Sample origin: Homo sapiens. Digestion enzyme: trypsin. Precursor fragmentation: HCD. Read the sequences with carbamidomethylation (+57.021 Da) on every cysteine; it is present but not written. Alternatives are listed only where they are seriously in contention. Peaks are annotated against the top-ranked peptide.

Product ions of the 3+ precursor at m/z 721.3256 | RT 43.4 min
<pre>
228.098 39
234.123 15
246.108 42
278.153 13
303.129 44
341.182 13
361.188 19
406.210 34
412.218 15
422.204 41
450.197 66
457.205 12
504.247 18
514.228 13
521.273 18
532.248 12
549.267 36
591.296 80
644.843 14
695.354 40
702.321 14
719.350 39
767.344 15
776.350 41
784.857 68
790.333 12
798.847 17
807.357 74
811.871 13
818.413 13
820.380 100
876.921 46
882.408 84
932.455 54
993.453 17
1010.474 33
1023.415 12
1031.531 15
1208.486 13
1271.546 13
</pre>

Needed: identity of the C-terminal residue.
It is lysine (K).

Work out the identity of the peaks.
228.098 int(SSA-H2O), 246.108 int(SSA), 278.153 y2, 303.129 b3, 361.188 int(NFV), 406.210 y3, 422.204 a4, 450.197 b4, 457.205 int(PSSAN), 521.273 a5, 532.248 b5-NH3, 549.267 b5, 591.296 y5, 702.321 y6-NH3, 719.350 y6, 798.847 y14-NH3++, 807.357 y14++, 820.380 b8, 882.408 y7, 993.453 y8-NH3, 1010.474 y8, 1271.546 y10

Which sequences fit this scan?
TSNFVPSSANM[Oxidation]QYQGQQMK
Posterior probability: 99%

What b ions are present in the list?
b3, b4, b5 and b8.

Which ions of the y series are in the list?
y2, y3, y5, y6, y7, y8, y10 and y14.

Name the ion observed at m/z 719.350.
m/z 719.350 is assigned as y6, that is, the last 6 residues (QGQQMK), charge 1+.